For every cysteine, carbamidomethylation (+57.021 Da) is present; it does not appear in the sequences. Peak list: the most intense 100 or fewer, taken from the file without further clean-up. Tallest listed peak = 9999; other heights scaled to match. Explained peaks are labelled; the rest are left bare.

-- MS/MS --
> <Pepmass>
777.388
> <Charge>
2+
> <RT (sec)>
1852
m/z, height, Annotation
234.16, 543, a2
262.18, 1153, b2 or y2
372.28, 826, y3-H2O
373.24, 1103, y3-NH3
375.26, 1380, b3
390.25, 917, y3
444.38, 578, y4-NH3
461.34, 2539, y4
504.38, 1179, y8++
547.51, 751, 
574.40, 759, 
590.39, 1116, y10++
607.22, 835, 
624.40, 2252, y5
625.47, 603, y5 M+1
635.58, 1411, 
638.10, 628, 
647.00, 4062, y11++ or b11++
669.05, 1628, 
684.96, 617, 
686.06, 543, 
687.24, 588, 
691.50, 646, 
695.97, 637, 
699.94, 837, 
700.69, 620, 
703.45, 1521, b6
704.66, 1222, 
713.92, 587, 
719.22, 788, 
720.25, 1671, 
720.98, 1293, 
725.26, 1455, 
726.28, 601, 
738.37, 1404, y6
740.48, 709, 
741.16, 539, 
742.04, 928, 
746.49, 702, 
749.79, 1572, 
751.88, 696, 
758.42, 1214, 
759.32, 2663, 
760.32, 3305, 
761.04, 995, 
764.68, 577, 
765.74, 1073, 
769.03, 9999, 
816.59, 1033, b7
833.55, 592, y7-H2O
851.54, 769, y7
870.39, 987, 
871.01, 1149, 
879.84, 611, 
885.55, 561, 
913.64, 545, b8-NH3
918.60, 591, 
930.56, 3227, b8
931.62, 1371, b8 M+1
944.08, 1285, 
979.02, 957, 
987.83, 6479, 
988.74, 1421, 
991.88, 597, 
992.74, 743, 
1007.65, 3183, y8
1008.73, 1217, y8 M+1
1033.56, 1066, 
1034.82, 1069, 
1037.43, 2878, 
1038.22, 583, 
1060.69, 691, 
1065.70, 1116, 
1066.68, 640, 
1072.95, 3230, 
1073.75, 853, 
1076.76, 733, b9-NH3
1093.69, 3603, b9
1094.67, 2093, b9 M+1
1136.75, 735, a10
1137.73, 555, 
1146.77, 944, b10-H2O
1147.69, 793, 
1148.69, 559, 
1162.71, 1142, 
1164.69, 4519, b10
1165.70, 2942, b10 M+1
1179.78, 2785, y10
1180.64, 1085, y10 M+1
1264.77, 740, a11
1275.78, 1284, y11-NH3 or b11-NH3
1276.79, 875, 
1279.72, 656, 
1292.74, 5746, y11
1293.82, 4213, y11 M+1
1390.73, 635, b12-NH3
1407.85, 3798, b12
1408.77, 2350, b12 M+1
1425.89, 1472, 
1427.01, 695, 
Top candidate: NFLGDRLNYAQDK [99%]
Share of listed intensity explained: 48%
Bond coverage: 9 of 12
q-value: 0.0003
Neutral mass: 1552.761 Da
Residues the ladder does not order: N1-F2, G4-D5, Q11-D12

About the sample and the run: The sample was taken from Bacillus subtilis subsp. subtilis str. 168. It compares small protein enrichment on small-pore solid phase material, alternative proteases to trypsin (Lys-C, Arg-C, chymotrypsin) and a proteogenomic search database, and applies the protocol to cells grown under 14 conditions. Conditions of this sample: strain: 168 trp+; material: cells (intracellular proteins); extract: Lys-C digest; method: LTQ Orbitrap Elite, CID. Digestion was done with trypsin. Note that fragmentation was by CID. Fragment masses are of low resolution, good to about 0.5 m/z.